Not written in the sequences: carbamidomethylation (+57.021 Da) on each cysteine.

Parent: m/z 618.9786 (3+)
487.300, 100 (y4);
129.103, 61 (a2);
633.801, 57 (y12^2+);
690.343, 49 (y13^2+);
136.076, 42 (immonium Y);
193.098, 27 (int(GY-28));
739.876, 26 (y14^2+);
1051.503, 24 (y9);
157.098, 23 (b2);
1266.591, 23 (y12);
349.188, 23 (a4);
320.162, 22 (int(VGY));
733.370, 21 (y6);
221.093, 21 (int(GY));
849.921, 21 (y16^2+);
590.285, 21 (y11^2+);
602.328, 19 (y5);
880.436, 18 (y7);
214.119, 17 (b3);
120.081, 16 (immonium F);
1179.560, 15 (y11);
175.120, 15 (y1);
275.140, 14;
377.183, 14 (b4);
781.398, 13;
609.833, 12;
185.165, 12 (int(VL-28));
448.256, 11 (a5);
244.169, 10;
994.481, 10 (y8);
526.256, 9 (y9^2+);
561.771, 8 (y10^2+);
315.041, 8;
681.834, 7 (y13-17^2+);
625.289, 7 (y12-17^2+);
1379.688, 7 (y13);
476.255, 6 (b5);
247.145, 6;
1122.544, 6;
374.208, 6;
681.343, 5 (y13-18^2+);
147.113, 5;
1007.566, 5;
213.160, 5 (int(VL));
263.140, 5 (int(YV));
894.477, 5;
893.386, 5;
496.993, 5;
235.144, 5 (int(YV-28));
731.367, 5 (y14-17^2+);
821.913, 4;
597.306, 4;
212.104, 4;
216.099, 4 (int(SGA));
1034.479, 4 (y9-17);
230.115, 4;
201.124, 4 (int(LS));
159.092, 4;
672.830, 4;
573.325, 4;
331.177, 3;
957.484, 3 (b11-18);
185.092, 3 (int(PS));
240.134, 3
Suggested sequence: GVGYVLSGAGNFMDPSKR
Confidence: 99%
Also possible: none close
PTMs: none | Calculated mass: 1853.9094 Da | Matched intensity: 86% | Bond coverage: 14 of 17 | Organism: Homo sapiens | Neutral mass: 1853.914 Da | Residues whose order the peaks leave open: G1-V2, P15-K17

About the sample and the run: The biological material was derived from Homo sapiens. The spectra were recorded with HCD fragmentation.